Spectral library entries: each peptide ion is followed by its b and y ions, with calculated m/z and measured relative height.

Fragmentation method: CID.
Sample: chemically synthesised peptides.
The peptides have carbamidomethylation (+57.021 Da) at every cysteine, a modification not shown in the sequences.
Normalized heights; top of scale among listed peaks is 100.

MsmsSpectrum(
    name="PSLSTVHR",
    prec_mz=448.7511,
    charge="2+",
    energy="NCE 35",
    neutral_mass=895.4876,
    data=[
    (175.1190,24,"y(1)"),
    (185.0921,21,"b(2)"),
    (256.6506,2,"y(4)^2"),
    (298.1761,14,"b(3)"),
    (312.1779,21,"y(2)"),
    (356.7086,24,"y(6)^2"),
    (385.2082,14,"b(4)"),
    (400.2247,31,"y(7)^2"),
    (411.2463,24,"y(3)"),
    (486.2558,2,"b(5)"),
    (512.2939,36,"y(4)"),
    (585.3243,12,"b(6)"),
    (599.3260,100,"y(5)"),
    (712.4100,74,"y(6)"),
    (722.3832,21,"b(7)"),
    (799.4421,48,"y(7)")
]
)

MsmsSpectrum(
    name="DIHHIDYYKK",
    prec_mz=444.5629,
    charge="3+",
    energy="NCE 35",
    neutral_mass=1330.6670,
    data=[
    (147.1128,7,"y(1)"),
    (183.5922,3,"b(3)^2"),
    (229.1183,13,"b(2)"),
    (252.1217,3,"b(4)^2"),
    (275.2078,9,"y(2)"),
    (301.1708,22,"y(4)^2"),
    (308.6637,10,"b(5)^2"),
    (358.6843,5,"y(5)^2"),
    (366.1772,56,"b(3)"),
    (415.2263,22,"y(6)^2"),
    (438.2711,2,"y(3)"),
    (447.7089,3,"b(7)^2"),
    (483.7558,38,"y(7)^2"),
    (503.2361,34,"b(4)"),
    (529.2405,3,"b(8)^2"),
    (552.2853,100,"y(8)^2"),
    (593.2880,19,"b(9)^2"),
    (601.3344,22,"y(4)"),
    (608.8273,1,"y(9)^2"),
    (616.3202,4,"b(5)"),
    (716.3614,16,"y(5)"),
    (731.3471,13,"b(6)"),
    (829.4454,11,"y(6)"),
    (894.4105,6,"b(7)"),
    (966.5043,2,"y(7)"),
    (1057.4738,15,"b(8)")
]
)

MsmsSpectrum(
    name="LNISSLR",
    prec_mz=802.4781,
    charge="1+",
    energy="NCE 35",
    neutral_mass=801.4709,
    data=[
    (228.1343,38,"b(2)"),
    (288.2030,49,"y(2)"),
    (341.2183,60,"b(3)"),
    (375.2350,38,"y(3)"),
    (428.2504,42,"b(4)"),
    (462.2671,84,"y(4)"),
    (515.2824,46,"b(5)"),
    (575.3511,100,"y(5)"),
    (628.3665,49,"b(6)"),
    (689.3940,27,"y(6)")
]
)

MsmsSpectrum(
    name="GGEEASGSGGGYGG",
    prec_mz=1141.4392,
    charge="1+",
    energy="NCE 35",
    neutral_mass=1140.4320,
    data=[
    (410.1670,1,"y(5)"),
    (444.1725,1,"b(5)"),
    (467.1885,3,"y(6)"),
    (531.2045,3,"b(6)"),
    (554.2205,9,"y(7)"),
    (588.2260,3,"b(7)"),
    (611.2420,27,"y(8)"),
    (675.2580,10,"b(8)"),
    (698.2740,38,"y(9)"),
    (732.2795,6,"b(9)"),
    (769.3111,23,"y(10)"),
    (789.3010,9,"b(10)"),
    (846.3224,17,"b(11)"),
    (898.3537,10,"y(11)"),
    (1009.3857,100,"b(12)"),
    (1027.3964,4,"y(12)"),
    (1066.4072,31,"b(13)")
]
)

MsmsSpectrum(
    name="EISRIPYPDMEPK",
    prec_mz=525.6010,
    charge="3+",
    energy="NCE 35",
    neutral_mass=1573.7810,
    data=[
    (243.1339,1,"b(2)"),
    (244.1656,3,"y(2)"),
    (358.6678,100,"y(6)^2"),
    (430.2372,2,"b(7)^2"),
    (478.7636,1,"b(8)^2"),
    (488.7259,23,"y(8)^2"),
    (504.2487,5,"y(4)"),
    (545.2679,2,"y(9)^2"),
    (619.2756,4,"y(5)"),
    (623.3184,2,"y(10)^2"),
    (666.8345,18,"y(11)^2"),
    (714.8450,2,"b(12)^2"),
    (716.3284,96,"y(6)"),
    (723.3765,1,"y(12)^2"),
    (859.4672,1,"b(7)"),
    (879.3917,8,"y(7)"),
    (976.4445,9,"y(8)")
]
)

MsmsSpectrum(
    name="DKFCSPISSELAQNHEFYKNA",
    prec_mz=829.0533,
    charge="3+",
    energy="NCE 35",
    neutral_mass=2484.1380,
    data=[
    (244.1292,2,"b(2)"),
    (332.1928,4,"y(3)"),
    (391.1976,7,"b(3)"),
    (454.7167,2,"y(7)^2"),
    (495.2562,5,"y(4)"),
    (511.7382,1,"y(8)^2"),
    (551.2283,5,"b(4)"),
    (576.2555,2,"b(10)^2"),
    (611.2860,3,"y(10)^2"),
    (632.7975,1,"b(11)^2"),
    (638.2603,6,"b(5)"),
    (642.3246,5,"y(5)"),
    (667.8280,3,"y(11)^2"),
    (668.3161,4,"b(12)^2"),
    (732.3493,2,"y(12)^2"),
    (735.3130,1,"b(6)"),
    (771.3672,7,"y(6)"),
    (775.8654,7,"y(13)^2"),
    (789.3669,3,"b(14)^2"),
    (819.3813,4,"y(14)^2"),
    (848.3971,4,"b(7)"),
    (857.8963,4,"b(15)^2"),
    (875.9234,1,"y(15)^2"),
    (908.4261,7,"y(7)"),
    (922.4176,13,"b(16)^2"),
    (924.4498,38,"y(16)^2"),
    (935.4291,3,"b(8)"),
    (967.9658,16,"y(17)^2"),
    (995.9518,30,"b(17)^2"),
    (1022.4690,8,"y(8)"),
    (1047.9811,60,"y(18)^2"),
    (1077.4835,64,"b(18)^2"),
    (1121.5153,100,"y(19)^2"),
    (1141.5310,51,"b(19)^2"),
    (1150.5276,5,"y(9)"),
    (1151.5038,8,"b(10)"),
    (1221.5647,5,"y(10)"),
    (1264.5878,3,"b(11)"),
    (1334.6488,2,"y(11)"),
    (1335.6249,3,"b(12)"),
    (1463.6835,2,"b(13)")
]
)

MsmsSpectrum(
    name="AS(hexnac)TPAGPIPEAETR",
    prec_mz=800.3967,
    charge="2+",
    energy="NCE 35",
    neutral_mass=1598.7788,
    data=[
    (276.1666,3,"y(2)"),
    (405.2092,1,"y(3)"),
    (463.2035,2,"b(3)"),
    (476.2463,4,"y(4)"),
    (485.2536,6,"y(9)^2"),
    (569.2986,100,"y(11)^2"),
    (619.8224,19,"y(12)^2"),
    (631.2933,2,"b(5)"),
    (702.3417,46,"y(6)"),
    (898.4517,2,"b(8)"),
    (912.4785,20,"y(8)"),
    (969.5000,23,"y(9)"),
    (1040.5371,2,"y(10)"),
    (1137.5898,16,"y(11)"),
    (1238.6376,2,"y(12)"),
    (1324.6267,1,"b(12)")
]
)